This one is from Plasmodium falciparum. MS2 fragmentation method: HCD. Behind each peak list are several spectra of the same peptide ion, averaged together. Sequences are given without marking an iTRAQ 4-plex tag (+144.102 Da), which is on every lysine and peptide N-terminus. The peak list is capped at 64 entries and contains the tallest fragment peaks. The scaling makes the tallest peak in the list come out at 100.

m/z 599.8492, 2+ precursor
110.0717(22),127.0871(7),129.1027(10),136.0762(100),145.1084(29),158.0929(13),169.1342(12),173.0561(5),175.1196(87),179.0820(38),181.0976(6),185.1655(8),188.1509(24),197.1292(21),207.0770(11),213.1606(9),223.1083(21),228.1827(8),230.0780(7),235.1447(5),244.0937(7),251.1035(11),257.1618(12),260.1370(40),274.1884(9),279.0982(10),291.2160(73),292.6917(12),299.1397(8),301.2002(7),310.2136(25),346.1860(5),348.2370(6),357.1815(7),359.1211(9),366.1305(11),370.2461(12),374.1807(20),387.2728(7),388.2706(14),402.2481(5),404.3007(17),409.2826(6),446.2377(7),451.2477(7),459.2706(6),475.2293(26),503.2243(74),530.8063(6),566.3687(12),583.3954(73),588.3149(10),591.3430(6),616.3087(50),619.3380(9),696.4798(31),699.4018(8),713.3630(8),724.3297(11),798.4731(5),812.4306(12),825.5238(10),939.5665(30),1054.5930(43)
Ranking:
#1 DNELPVLVR (0.99)
Mods: only the fixed ones | Share of listed intensity explained: 55% | Order not fixed by the main ion series: none
Explained peaks:
175.12,y1
503.22,b3
583.40,y5
616.31,b4
260.14,b1
696.48,y6
939.57,y8
145.11,whole tag
475.23,a3
310.21,internal-LPV
197.13,internal-PV
374.18,b2
158.09,y1-NH3
169.13,internal-PV-CO
566.37,y5-NH3
257.16,y2-NH3
812.43,b6
370.25,y3-NH3
588.31,a4
825.52,y7
274.19,y2
213.16,internal-VL
185.17,internal-VL-CO
713.36,b5
357.18,internal-NEL
387.27,y3
244.09,internal-NE
409.28,internal-PVLV
591.34,parent-NH3^2+
346.19,a2